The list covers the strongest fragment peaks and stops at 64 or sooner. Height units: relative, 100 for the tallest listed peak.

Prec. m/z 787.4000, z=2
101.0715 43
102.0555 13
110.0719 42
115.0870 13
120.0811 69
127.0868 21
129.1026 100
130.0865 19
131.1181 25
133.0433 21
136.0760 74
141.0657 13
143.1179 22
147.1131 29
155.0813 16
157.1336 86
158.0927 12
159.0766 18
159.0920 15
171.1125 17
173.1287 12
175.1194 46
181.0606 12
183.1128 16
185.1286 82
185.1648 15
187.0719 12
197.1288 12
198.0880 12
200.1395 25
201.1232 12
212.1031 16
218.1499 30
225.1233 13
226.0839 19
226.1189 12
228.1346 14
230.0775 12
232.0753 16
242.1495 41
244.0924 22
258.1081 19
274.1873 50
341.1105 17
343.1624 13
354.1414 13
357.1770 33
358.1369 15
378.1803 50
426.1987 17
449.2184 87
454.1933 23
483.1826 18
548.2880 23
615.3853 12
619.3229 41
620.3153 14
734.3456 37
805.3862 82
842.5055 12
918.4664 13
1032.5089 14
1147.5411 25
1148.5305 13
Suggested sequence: ALLQ(deam)DNIADAVAC(cam)AK
P(correct): 75%
Alternatives: ALLQDNIADAVAC(cam)AK isolated at M+1 - 20%
A deamidated peptide is hard to tell from a heavier isotope of the unmodified one.
Protein match: Lysozyme C (LYZ, P61626)
Protein positions: 101-115
Organism: Homo sapiens
Measured neutral mass: 1572.785 Da
What each peak is for the leading candidate: 129.10 y1-18, 130.09 y1-17, 133.04 immonium C(cam), 147.11 y1, 157.13 a2, 185.13 b2, 200.14 y2-18, 201.12 y2-17, 218.15 y2, 242.15 internal-AVA, 258.11 internal-ADA, 343.16 internal-DNI, 357.18 internal-ADAV, 378.18 y3, 449.22 y4, 548.29 y5, 619.32 y6, 734.35 y7, 805.39 y8, 918.47 y9, 1032.51 y10, 1147.54 y11

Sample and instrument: The biological material was derived from Homo sapiens. Conditions of this sample: material: peripheral blood mononuclear cells; treatment: inflammatory stimulation; extract: nuclear proteins; method: Q Exactive LC-MS/MS. The spectra were recorded with HCD fragmentation.